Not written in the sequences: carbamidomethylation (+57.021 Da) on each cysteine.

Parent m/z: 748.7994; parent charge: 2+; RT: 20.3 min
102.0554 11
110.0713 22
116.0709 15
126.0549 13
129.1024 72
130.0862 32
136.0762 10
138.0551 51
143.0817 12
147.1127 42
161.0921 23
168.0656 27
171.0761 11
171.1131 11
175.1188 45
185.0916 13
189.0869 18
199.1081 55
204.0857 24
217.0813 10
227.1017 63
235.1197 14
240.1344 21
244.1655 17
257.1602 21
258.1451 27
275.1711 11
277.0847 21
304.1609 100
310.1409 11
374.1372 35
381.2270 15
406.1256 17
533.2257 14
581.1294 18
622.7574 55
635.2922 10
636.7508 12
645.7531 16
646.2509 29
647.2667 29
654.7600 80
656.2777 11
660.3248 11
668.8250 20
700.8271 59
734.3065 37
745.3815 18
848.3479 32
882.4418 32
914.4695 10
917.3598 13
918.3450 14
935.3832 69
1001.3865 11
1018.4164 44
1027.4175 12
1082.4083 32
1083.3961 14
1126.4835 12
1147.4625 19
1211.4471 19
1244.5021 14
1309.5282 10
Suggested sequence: TSPEM(+15.99)SNSNNDER
Match confidence: confident
Molecular formula: C55H89N19O28S | Intensity explained: 46% | From protein: Telomere-associated protein RIF1 (RIF1, Q5UIP0) | Location: 1161-1173 | Precursor neutral mass: 1495.584 Da
Peak annotations: 175.1188 is y1, 304.1609 is y2, 533.2257 is y4, 647.2667 is y5, 734.3065 is y6, 848.3479 is y7, 935.3832 is y8, 1082.4083 is y9, 1211.4471 is y10, 654.7600 is y11(2+), 189.0869 is b2, 917.3598 is y8-H2O, 918.3450 is y8-NH3, 1018.4164 is y9-CH4SO, 1147.4625 is y10-CH4SO, 622.7574 is y11-CH4SO(2+), 645.7531 is y11-H2O(2+), 646.2509 is y11-NH3(2+), 171.0761 is b2-H2O, 161.0921 is a2, 258.1451 is a3, 374.1372 is internal PEM(+15.99), 102.0554 is imm(E)

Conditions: This one is from Homo sapiens. Sample conditions: strain: VCaP; material: prostate cancer cell line. The proteins were cleaved with trypsin. How were the spectra acquired? On Q Exactive Plus, using HCD.